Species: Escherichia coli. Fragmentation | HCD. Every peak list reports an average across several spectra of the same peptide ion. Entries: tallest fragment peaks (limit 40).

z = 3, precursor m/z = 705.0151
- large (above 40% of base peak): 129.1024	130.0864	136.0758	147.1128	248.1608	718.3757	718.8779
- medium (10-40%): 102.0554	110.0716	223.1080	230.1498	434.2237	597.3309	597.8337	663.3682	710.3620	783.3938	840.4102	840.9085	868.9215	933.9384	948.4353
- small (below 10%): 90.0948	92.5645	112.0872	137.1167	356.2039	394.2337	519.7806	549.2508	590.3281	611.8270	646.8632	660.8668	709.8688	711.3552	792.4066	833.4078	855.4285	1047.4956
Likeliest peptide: RAQRPAKYSYVDEN(deam)GETK, probability 90%
Mods: deamidation on N14
Chemical formula: C90H141N27O32
Theoretical neutral mass: 2112.0236 Da
Cleavages seen: 8 of 17
Protein: DNA-binding protein H-NS (hns, P0ACF8)
Protein positions: 90-107
Protein's organism: Escherichia coli
Fragment annotation:
ion	m/z
imm E	102.0554
imm R-17	112.0872
y1-18	129.1024
y1-17	130.0864
imm Y	136.0758
y1	147.1128
y2-18	230.1498
y2	248.1608
b3	356.2039
y4	434.2237
y5	549.2508
b11^2	660.8668
b6-17	663.3682
b12-17^2	709.8688
b12^2	718.3757
b12^2+i	718.8779
b14^2	840.4102
b14^2+i	840.9085
b15^2	868.9215